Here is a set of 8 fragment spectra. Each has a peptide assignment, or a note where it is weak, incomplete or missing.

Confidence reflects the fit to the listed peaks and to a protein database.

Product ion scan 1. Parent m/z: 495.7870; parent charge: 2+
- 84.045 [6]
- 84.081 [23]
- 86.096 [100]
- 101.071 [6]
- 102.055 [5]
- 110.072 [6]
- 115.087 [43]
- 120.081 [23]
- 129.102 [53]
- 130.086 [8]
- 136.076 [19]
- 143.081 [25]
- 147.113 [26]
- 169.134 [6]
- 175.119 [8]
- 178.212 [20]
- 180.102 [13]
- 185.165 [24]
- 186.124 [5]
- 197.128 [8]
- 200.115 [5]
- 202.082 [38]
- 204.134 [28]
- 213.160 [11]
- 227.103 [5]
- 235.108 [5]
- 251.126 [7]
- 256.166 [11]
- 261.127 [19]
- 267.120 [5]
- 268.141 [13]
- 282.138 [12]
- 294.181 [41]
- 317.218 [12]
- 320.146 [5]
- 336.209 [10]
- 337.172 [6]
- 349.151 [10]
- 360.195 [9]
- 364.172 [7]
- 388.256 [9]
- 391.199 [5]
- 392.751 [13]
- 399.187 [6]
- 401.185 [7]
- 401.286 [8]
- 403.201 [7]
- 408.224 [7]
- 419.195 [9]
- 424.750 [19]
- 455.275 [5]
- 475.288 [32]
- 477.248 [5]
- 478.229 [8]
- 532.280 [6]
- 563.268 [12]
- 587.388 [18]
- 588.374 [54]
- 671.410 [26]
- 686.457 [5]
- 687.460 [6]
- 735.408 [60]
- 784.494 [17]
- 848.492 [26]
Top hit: [+42.0106]-VIM[+15.9949]ISALGK via the M+1 peak
ID confidence: 0.90
Competing matches: none in contention
Chemical formula: C44H80N10O13S; Matched intensity: 49%; Precursor neutral mass: 989.559 Da (M+1 peak); Residues the ladder does not order: none
Assigned peaks: 147.113: y(1) | 204.134: y(2) | 317.218: y(3) | 388.256: y(4) | 475.288: y(5) | 588.374: y(6) | 735.408: y(7) | 848.492: y(8) | 424.750: y(8)^2 | 129.102: y(1)-18 | 130.086: y(1)-17 | 186.124: y(2)-18 | 671.410: y(7)-64 | 784.494: y(8)-64 | 392.751: y(8)-64^2 | 419.195: int. M[+15.9949]ISA | 84.081: K-17 immonium | 86.096: L/I immonium

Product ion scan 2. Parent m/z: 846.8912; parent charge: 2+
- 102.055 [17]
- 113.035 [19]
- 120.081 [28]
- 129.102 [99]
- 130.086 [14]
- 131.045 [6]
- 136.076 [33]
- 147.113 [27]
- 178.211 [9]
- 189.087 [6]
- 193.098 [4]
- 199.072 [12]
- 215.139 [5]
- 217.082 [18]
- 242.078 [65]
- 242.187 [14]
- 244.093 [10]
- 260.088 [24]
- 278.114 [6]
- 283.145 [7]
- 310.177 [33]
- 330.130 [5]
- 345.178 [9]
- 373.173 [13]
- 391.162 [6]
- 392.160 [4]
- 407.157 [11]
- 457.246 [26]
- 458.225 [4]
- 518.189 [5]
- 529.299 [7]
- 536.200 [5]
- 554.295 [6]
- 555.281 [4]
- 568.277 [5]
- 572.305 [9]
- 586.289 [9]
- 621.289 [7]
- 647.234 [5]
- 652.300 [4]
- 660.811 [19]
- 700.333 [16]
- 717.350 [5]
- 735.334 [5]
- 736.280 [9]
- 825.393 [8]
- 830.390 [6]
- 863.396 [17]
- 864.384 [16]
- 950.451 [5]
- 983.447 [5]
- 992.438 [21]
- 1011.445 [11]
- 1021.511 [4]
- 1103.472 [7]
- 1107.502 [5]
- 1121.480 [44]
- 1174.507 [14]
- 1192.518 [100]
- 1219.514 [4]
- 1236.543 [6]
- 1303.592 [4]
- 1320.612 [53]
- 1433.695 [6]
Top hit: [+42.0106]-SEIKAEEYNEFYK via the M+1 peak
ID confidence: 0.99
Competing matches: none in contention
Chemical formula: C77H110N16O27; Matched intensity: 63%; Precursor neutral mass: 1691.768 Da (M+1 peak); Residues the ladder does not order: S1-E2, Y8-N9
Assigned peaks: 147.113: y(1) | 310.177: y(2) | 457.246: y(3) | 586.289: y(4) | 863.396: y(6) | 1121.480: y(8) | 1192.518: y(9) | 1320.612: y(10) | 660.811: y(10)^2 | 1433.695: y(11) | 717.350: y(11)^2 | 129.102: y(1)-18 | 130.086: y(1)-17 | 568.277: y(4)-18 | 1103.472: y(8)-18 | 1174.507: y(9)-18 | 1303.592: y(10)-17 | 652.300: y(10)-17^2 | 102.055: a(1) | 242.187: int. IK | 244.093: int. NE | 278.114: int. YN | 330.130: int. AEE | 391.162: int. NEF | 407.157: int. EYN | 458.225: int. KAEE | 536.200: int. EEYN | 120.081: F immonium | 136.076: Y immonium

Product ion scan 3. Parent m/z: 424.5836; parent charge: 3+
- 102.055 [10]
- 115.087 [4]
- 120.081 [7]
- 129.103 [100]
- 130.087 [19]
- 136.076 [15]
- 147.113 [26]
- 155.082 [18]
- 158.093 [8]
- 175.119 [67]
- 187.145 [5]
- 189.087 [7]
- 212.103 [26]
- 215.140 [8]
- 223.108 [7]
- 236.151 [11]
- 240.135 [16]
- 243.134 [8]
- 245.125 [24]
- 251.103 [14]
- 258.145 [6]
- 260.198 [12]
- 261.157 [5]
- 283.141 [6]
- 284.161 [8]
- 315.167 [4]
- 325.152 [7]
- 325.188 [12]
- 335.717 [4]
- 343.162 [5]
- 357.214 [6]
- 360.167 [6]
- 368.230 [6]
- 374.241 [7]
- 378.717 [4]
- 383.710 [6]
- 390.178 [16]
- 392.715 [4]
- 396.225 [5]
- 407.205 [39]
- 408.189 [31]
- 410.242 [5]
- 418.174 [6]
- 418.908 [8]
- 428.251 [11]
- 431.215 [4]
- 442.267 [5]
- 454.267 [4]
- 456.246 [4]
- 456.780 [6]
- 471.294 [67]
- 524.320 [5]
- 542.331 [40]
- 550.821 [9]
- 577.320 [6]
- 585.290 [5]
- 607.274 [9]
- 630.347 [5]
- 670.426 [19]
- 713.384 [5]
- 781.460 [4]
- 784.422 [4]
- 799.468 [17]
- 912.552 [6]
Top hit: no confident match
Precursor neutral mass: 1270.729 Da

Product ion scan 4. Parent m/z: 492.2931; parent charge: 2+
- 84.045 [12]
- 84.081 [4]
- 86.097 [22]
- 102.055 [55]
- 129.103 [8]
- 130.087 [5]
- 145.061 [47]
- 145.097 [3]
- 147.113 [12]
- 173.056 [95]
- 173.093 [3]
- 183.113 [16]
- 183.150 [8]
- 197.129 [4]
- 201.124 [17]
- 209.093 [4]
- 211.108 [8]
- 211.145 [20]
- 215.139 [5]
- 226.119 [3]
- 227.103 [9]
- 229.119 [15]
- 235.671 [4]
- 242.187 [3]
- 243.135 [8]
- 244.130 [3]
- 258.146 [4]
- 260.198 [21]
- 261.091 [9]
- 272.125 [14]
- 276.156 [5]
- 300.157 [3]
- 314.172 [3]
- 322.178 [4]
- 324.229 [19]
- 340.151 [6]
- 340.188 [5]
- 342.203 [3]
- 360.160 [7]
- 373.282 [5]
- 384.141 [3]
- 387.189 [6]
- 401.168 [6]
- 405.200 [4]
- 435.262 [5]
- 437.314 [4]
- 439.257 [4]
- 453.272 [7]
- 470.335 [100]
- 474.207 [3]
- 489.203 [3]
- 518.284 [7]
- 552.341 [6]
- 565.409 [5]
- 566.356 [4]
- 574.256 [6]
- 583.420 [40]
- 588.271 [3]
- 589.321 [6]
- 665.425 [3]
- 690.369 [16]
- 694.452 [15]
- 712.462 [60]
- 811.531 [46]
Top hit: [+42.0106]-EVELPLLK via the M+1 peak
ID confidence: 0.90
Competing matches: none in contention
Chemical formula: C46H79N9O14; Matched intensity: 54%; Precursor neutral mass: 982.572 Da (M+1 peak); Residues the ladder does not order: none
Assigned peaks: 147.113: y(1) | 260.198: y(2) | 373.282: y(3) | 470.335: y(4) | 235.671: y(4)^2 | 583.420: y(5) | 712.462: y(6) | 811.531: y(7) | 129.103: y(1)-18 | 130.087: y(1)-17 | 242.187: y(2)-18 | 694.452: y(6)-18 | 243.135: a(2) | 322.178: int. ELP-18 | 324.229: int. LPL | 340.188: int. ELP | 342.203: int. VEL | 437.314: int. LPLL | 439.257: int. VELP | 453.272: int. ELPL | 84.045: E-18 immonium | 84.081: K-17 immonium | 86.097: L/I immonium | 102.055: E immonium

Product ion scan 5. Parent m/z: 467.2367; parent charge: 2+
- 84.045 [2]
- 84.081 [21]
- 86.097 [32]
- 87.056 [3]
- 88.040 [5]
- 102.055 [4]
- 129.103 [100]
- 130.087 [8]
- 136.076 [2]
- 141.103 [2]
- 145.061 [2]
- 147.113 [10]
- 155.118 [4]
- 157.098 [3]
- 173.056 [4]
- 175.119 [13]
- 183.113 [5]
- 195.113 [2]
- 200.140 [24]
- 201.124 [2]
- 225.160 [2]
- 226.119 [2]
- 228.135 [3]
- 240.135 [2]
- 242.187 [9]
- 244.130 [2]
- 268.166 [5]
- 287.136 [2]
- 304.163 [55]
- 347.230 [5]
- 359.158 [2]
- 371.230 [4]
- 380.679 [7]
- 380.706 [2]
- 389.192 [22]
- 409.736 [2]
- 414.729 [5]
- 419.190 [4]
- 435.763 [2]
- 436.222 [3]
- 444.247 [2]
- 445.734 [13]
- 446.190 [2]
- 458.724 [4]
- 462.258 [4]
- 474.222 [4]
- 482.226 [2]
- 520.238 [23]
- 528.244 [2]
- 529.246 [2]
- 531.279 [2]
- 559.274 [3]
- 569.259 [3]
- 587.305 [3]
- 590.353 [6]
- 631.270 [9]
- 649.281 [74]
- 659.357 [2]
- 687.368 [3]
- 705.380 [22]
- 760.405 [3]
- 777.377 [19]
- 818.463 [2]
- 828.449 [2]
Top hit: [+42.0106]-IEKTN[+0.9840]ER via the M+1 peak
ID confidence: 0.50
Competing matches: [+42.0106]-IKETN[+0.9840]ER via the M+1 peak - 0.40
Precursor neutral mass: 932.459 Da (M+1 peak)
Assigned peaks (best match): 175.119: y(1) | 304.163: y(2) | 419.190: y(3) | 520.238: y(4) | 777.377: y(6) | 389.192: y(6)^2 | 287.136: y(2)-17 | 380.679: y(6)-17^2 | 474.222: int. EKTN[+0.9840] | 84.045: E-18 immonium | 84.081: K-17 immonium | 86.097: L/I immonium | 102.055: E immonium

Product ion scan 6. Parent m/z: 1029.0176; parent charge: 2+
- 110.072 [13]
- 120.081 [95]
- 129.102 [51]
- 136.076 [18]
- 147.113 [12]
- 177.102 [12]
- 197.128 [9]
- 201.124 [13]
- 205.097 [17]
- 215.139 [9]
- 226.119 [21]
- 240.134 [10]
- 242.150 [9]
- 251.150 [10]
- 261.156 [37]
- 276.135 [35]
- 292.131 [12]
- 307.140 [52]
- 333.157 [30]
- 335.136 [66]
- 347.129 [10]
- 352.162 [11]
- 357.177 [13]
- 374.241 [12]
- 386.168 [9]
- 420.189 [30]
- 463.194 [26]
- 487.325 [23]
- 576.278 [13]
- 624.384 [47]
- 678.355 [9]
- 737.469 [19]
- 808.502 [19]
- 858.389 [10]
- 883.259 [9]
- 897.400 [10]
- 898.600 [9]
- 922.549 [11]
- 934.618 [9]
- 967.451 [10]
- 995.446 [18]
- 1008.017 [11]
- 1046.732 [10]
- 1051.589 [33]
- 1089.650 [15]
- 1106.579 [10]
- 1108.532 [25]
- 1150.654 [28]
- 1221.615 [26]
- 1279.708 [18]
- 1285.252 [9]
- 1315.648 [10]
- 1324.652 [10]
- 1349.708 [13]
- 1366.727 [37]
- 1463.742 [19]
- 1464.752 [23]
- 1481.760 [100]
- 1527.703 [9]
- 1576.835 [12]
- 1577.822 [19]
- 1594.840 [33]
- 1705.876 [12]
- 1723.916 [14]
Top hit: [+42.0106]-SGFQ[+0.9840]IDSEVENALHLINK
ID confidence: 0.85
Competing matches: other - 0.15
Chemical formula: C90H141N23O32; Matched intensity: 56%; Precursor neutral mass: 2056.021 Da; Residues the ladder does not order: S1-F3
Assigned peaks: 147.113: y(1) | 261.156: y(2) | 374.241: y(3) | 487.325: y(4) | 624.384: y(5) | 737.469: y(6) | 808.502: y(7) | 922.549: y(8) | 1051.589: y(9) | 1150.654: y(10) | 1279.708: y(11) | 1366.727: y(12) | 1481.760: y(13) | 1594.840: y(14) | 1723.916: y(15) | 576.278: b(5) | 129.102: y(1)-18 | 1349.708: y(12)-17 | 1463.742: y(13)-18 | 1464.752: y(13)-17 | 1576.835: y(14)-18 | 1577.822: y(14)-17 | 1705.876: y(15)-18 | 177.102: int. GF-28 | 205.097: int. GF | 251.150: int. LH | 110.072: H immonium | 120.081: F immonium

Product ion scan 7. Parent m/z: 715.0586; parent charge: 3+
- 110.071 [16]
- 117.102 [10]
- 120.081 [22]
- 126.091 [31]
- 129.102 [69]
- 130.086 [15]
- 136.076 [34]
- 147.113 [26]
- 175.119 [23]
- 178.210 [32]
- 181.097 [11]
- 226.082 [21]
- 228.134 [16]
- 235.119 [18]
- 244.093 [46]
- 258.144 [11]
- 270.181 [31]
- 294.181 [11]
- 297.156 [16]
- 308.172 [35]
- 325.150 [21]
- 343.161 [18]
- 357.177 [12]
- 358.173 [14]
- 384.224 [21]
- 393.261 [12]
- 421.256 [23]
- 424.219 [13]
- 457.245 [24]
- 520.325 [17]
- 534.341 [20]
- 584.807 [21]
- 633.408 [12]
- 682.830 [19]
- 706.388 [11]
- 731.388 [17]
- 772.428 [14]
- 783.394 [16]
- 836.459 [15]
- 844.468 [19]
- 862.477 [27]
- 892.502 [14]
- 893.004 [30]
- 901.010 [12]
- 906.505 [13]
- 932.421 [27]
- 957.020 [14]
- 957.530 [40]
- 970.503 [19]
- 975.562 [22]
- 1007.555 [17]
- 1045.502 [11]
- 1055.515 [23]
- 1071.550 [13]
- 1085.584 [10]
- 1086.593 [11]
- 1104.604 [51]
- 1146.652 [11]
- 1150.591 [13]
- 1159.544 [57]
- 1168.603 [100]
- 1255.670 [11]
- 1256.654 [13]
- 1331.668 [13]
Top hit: unassigned
Precursor neutral mass: 2142.154 Da

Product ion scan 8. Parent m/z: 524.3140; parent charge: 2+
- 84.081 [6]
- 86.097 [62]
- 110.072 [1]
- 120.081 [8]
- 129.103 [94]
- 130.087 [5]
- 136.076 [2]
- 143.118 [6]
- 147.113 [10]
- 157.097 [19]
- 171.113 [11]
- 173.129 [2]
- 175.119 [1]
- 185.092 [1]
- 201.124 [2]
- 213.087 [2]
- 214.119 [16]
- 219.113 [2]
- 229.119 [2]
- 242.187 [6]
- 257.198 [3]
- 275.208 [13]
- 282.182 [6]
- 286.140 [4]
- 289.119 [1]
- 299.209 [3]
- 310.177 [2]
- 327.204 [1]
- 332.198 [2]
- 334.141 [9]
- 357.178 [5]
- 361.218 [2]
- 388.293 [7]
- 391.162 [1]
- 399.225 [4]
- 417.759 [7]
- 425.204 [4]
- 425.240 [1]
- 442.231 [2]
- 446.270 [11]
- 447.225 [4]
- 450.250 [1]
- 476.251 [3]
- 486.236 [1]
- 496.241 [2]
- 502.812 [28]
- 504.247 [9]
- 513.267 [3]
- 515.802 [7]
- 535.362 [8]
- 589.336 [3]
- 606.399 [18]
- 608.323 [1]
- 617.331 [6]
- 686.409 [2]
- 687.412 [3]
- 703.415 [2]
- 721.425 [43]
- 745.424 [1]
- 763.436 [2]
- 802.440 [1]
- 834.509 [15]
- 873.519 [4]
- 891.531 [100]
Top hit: [+42.0106]-IGLDAFLKK via the M+1 peak
ID confidence: 0.90
Competing matches: none in contention
Chemical formula: C50H83N11O13; Matched intensity: 76%; Precursor neutral mass: 1046.613 Da (M+1 peak); Residues the ladder does not order: none
Assigned peaks: 147.113: y(1) | 275.208: y(2) | 388.293: y(3) | 535.362: y(4) | 606.399: y(5) | 721.425: y(6) | 361.218: y(6)^2 | 834.509: y(7) | 417.759: y(7)^2 | 891.531: y(8) | 446.270: y(8)^2 | 129.103: y(1)-18 | 130.087: y(1)-17 | 257.198: y(2)-18 | 703.415: y(6)-18 | 873.519: y(8)-18 | 143.118: int. GL-28 | 171.113: int. GL | 201.124: int. LD-28 | 219.113: int. AF | 229.119: int. LD | 242.187: int. LK | 286.140: int. GLD | 332.198: int. AFL | 334.141: int. DAF | 357.178: int. GLDA | 447.225: int. LDAF | 84.081: K-17 immonium | 86.097: L/I immonium | 120.081: F immonium

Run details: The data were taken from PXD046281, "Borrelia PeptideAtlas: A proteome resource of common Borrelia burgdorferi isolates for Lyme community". Sampled organism(s): Borreliella burgdorferi. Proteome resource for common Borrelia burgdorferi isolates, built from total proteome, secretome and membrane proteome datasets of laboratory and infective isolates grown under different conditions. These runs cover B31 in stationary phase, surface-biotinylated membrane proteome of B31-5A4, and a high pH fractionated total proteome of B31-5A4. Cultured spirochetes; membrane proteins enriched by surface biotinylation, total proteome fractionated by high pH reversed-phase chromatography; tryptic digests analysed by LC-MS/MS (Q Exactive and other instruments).